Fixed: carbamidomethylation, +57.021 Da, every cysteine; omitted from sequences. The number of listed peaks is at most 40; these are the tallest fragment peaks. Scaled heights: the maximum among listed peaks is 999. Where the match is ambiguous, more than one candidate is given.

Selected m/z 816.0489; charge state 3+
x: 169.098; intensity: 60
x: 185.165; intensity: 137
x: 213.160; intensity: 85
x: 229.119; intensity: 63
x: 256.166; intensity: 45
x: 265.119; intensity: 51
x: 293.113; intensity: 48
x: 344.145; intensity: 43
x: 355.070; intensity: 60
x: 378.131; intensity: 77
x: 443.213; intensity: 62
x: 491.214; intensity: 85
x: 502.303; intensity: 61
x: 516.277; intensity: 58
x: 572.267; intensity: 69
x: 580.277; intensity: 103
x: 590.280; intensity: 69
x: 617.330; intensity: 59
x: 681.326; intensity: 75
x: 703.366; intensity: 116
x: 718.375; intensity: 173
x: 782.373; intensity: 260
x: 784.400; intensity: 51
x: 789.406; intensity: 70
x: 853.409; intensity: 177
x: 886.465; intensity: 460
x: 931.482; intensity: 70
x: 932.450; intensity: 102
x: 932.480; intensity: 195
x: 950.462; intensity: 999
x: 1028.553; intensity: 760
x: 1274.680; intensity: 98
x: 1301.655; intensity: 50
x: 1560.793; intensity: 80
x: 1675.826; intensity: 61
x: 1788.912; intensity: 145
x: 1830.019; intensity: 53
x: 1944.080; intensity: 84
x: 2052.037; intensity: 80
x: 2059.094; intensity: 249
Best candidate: VLFDDLVEYEDGTPATTSQM(ox)AK
How sure: 90%
Also possible: none
Explained intensity: 63% | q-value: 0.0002 | From protein: Cytochrome b-c1 complex catalytic subunit, mitochondrial (CYT1, A0A1D8PHA3) | Organism: Candida albicans | Neutral mass: 2445.125 Da
Fragment matches:
int(PA): 169.098
a2: 185.165
b2: 213.160
int(DL): 229.119
int(EY-CO): 265.119
int(EY): 293.113
int(DDL): 344.145
int(FDD): 378.131
int(DDLV): 443.213
int(LFDD): 491.214
y5-CH4SO: 516.277
b5-H2O: 572.267
y5: 580.277
b5: 590.280
y6-CH4SO: 617.330
y6: 681.326
b6: 703.366
y7-CH4SO: 718.375
y7: 782.373
y8-CH4SO: 789.406
y8: 853.409
y9-CH4SO: 886.465
b8: 931.482
y9-H2O: 932.450
y9: 950.462

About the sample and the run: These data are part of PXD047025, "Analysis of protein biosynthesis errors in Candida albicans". Taxon: Candida albicans. The study develops mass spectrometry and bioinformatics pipelines to detect low-level amino acid misincorporation across the Candida albicans proteome. It compares a wild-type strain with an engineered strain that misincorporates leucine at high levels at CUG codons. Each lysate was split into 8 gel fractions, and the fractions were reinjected using exclusion lists. Recorded for this sample: strain: T0; genotype: wild type; material: cells; medium: YPD; time: exponential phase (OD 1.0-1.5). Protein digestion was performed with trypsin. These spectra were measured on Q Exactive.